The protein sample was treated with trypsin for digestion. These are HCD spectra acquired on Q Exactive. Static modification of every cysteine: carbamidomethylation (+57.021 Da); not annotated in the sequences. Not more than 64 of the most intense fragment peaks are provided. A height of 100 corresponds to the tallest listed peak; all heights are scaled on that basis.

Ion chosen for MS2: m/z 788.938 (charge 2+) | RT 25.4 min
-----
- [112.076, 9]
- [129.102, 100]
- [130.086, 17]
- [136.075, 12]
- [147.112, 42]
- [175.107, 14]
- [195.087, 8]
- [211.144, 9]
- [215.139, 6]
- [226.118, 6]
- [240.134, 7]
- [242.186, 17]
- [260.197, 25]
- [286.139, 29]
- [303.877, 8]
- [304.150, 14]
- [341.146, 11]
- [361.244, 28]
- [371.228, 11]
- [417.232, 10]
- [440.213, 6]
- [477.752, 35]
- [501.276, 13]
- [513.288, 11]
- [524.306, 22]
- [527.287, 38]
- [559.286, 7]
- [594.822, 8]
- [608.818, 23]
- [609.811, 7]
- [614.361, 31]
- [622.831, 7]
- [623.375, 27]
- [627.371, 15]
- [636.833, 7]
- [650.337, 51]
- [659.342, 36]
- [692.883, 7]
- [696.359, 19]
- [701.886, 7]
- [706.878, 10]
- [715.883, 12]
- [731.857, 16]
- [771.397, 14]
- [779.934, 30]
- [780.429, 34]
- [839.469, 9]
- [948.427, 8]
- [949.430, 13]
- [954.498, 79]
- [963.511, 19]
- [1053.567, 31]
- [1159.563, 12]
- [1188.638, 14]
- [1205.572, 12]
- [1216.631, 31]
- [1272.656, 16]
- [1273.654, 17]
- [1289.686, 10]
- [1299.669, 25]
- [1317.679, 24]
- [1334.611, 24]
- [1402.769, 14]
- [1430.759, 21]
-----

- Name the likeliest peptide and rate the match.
  RKSELPQDVYTIK, confident, 99%

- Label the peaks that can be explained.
  y1-H2O at 129.102; b8 at 954.498; b11-H2O++ at 650.337; y1 at 147.112; b9++ at 527.287; b11++ at 659.342; b8++ at 477.752; parent-NH3++ at 780.429; b10 at 1216.631; b5 at 614.361; b9 at 1053.567; parent-H2O++ at 779.934; y3 at 361.244; y5 at 623.375; y2 at 260.197; b11-H2O at 1299.669; b11 at 1317.679; b10++ at 608.818; y4 at 524.306; b12 at 1430.759; y8 at 963.511; y1-NH3 at 130.086; y2-H2O at 242.186; a10 at 1188.638; a12 at 1402.769; b4 at 501.276; Y immonium at 136.075; b12++ at 715.883; int. PQD at 341.146; b12-H2O++ at 706.878; a11 at 1289.686; int. LP at 211.144; b7 at 839.469; y12-H2O++ at 701.886; int. PQDV at 440.213; int. TI at 215.139; int. PQ at 226.118

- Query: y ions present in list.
  y1, y2, y3, y4, y5 and y8.

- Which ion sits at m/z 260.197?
  It is y2 at m/z 260.197: the last 2 residues (IK), charge 1+.

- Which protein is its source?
  Serine/threonine-protein phosphatase 2A 56 kDa regulatory subunit delta isoform (PPP2R5D, Q14738), residues 571 to 583.